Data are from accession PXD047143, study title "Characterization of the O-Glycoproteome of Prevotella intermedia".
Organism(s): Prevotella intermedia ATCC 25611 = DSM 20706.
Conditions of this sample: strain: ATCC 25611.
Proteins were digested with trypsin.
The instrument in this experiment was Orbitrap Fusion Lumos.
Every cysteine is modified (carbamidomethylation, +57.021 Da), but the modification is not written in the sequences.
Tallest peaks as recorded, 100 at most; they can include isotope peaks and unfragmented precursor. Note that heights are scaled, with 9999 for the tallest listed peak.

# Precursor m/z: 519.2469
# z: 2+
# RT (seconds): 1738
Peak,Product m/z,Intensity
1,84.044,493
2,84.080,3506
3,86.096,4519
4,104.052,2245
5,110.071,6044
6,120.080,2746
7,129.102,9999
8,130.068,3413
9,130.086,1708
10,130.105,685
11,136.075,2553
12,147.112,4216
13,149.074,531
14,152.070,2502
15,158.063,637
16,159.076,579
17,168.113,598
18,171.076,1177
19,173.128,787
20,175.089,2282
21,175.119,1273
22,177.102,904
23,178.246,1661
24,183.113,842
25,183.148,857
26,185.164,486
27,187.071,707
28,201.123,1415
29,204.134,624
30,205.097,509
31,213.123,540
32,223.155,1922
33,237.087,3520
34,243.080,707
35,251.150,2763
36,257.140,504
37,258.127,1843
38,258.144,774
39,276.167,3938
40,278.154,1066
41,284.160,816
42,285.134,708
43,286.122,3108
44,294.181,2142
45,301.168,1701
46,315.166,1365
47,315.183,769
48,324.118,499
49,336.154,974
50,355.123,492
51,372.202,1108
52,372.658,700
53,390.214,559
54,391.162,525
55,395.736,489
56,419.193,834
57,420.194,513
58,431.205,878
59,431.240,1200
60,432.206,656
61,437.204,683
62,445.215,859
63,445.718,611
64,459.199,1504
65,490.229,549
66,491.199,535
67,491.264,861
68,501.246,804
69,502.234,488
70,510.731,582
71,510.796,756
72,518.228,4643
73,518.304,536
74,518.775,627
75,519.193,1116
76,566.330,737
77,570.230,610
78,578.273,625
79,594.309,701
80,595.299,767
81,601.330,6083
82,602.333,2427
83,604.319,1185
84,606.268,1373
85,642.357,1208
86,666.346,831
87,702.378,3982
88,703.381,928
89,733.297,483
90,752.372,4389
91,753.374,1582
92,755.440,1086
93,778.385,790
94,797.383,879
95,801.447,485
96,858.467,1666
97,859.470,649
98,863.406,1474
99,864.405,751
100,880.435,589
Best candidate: [Delta:H(2)C(2)]-MQSAYHFK
How sure: fairly high, 85%
Competing matches: something else [very low, 15%]
Mods: an acetaldehyde adduct on the N-terminus | Monoisotopic mass: 1036.4800 Da | Precursor error: -0.8 ppm | Explained intensity: 39% | Bond coverage: 5 of 7 | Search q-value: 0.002 | Observed mass: 1036.479 Da
Annotated peaks:
ion	m/z
y1	147.112
y2	294.181
y3	431.240
y6	752.372
y7	880.435
b1	158.063
b2	286.122
b6^2+	372.658
y1-H2O	129.102
y1-NH3	130.086
y7-NH3	863.406
a1	130.068
a2	258.127
precursor-NH3^2+	510.731
internal SAYH	459.199
Imm-Q-NH3	84.044
Imm-K-NH3	84.080
Imm-M	104.052
Imm-H	110.071
Imm-F	120.080
Imm-Y	136.075
y1-H2O M+1	130.105
y6 M+1	753.374
y7-NH3 M+1	864.405